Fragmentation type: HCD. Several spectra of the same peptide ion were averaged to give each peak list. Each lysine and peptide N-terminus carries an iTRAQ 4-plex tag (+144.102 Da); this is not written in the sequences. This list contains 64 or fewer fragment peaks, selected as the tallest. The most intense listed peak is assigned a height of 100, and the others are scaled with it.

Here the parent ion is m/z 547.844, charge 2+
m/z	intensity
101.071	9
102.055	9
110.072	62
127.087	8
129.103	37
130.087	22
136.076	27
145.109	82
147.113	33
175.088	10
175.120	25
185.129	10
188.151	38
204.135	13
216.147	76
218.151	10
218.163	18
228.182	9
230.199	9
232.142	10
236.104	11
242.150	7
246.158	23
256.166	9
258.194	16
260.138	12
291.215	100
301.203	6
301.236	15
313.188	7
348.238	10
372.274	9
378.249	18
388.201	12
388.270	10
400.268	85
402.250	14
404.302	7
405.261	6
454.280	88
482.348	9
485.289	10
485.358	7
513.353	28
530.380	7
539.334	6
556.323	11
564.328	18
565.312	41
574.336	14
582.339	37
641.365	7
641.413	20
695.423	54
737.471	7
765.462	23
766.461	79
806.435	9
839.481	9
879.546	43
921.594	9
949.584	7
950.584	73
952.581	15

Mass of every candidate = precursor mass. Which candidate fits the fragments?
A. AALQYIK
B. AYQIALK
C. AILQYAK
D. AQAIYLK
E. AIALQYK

E
Matched b and y ions: 6 for A, 4 for B, 4 for C, 4 for D and 10 for E.

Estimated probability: 0.99
Assigned peaks: 291.22 is y1, 454.28 is y2, 582.34 is y3, 695.42 is y4, 766.46 is y5, 879.55 is y6, 216.15 is b1, 400.27 is b3, 513.35 is b4, 641.41 is b5, 564.33 is y3-H2O, 565.31 is y3-NH3, 188.15 is a1, 301.24 is a2, 372.27 is a3, 485.36 is a4, 539.33 is precursor-NH3(2+), 185.13 is int. IA, 242.15 is int. LQ, 313.19 is int. ALQ, 101.07 is imm. Q, 136.08 is imm. Y, 145.11 is intact tag